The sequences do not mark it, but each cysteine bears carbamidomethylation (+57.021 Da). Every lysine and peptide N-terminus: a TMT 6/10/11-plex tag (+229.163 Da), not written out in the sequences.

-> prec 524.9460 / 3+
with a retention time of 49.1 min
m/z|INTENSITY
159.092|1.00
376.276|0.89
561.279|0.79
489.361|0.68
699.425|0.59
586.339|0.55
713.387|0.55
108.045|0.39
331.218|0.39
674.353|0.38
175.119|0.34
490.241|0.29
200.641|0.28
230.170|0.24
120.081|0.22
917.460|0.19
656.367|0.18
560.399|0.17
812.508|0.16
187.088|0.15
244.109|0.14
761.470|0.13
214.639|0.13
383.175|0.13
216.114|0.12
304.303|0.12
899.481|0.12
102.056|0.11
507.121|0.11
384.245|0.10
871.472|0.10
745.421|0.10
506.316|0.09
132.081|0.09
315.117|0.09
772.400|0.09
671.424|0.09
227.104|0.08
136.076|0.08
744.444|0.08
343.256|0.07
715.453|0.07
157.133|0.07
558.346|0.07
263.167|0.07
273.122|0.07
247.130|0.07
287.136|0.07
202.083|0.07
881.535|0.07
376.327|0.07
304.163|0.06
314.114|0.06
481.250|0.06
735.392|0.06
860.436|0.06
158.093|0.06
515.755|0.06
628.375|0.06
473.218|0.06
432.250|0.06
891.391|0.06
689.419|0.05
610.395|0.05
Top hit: TPPMGWLAWER
Certainty: very strong, 99%
Modified residues: only the fixed ones
Theoretical neutral mass: 1571.8122 Da
Precursor error: +2.5 ppm
Intensity explained: 43%
Bond coverage: 8 of 10
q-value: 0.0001
Measured neutral mass: 1571.816 Da
Order not shown by the fragments: P2-M4
Peak identities: 175.12 y1+; 304.16 y2+; 490.24 y3+; 561.28 y4+; 674.35 y5+; 860.44 y6+; 917.46 y7+; 331.22 b1+; 656.37 b4+; 713.39 b5+; 899.48 b6+; 158.09 y1-NH3+; 287.14 y2-NH3+; 473.22 y3-NH3+; 515.76 y8-H2O++; 871.47 a6+; 383.18 internal PPMG; 102.06 imm E; 159.09 imm W; 230.17 tag ion

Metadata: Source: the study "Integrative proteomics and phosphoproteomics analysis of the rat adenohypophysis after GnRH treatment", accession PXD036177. The specimen is from Rattus norvegicus. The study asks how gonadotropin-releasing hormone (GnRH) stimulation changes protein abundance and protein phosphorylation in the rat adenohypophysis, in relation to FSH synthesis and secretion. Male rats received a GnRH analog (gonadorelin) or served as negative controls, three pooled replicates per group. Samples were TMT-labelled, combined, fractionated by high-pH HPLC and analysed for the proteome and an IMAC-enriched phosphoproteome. Conditions of this sample: material: adenohypophysis; multiplexed conditions: negative control and GnRH (gonadorelin) treated. Proteolysis: trypsin. The spectra come from Q Exactive HF, and fragmentation was by HCD.